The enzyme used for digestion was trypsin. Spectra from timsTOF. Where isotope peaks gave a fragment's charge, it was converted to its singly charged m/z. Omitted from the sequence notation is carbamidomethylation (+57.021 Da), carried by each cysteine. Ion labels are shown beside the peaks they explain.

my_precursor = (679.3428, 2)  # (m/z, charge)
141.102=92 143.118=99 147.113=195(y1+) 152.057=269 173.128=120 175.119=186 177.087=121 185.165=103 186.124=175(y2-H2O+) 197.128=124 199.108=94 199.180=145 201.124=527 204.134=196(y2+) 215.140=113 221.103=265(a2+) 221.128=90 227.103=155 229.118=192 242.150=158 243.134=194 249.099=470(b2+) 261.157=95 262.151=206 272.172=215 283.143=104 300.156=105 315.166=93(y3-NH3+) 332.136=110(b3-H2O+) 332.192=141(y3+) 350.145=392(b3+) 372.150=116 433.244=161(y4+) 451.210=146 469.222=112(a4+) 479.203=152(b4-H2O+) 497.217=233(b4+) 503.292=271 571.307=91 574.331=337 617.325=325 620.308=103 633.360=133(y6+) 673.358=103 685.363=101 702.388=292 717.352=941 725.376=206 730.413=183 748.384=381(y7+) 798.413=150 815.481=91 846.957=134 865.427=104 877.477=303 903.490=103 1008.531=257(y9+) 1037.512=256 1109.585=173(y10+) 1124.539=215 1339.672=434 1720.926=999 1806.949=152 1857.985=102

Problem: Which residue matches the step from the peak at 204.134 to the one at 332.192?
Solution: The step is 128.058; glutamine (Q) has residue mass 128.059 and matches it.

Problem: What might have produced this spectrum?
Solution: [-17.0265]-QHTFIDSLTQGK - 99%

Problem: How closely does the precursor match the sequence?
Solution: From the calculated m/z, 679.3410, an error of +2.7 ppm follows.

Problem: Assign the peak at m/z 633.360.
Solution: m/z 633.360, ion y6+, the last 6 residues (SLTQGK), charge 1+.

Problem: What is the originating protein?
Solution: Cytochrome P450 20A1 (Cyp20a1, Q8BKE6), residues 249 to 260.

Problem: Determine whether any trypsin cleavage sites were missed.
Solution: Zero.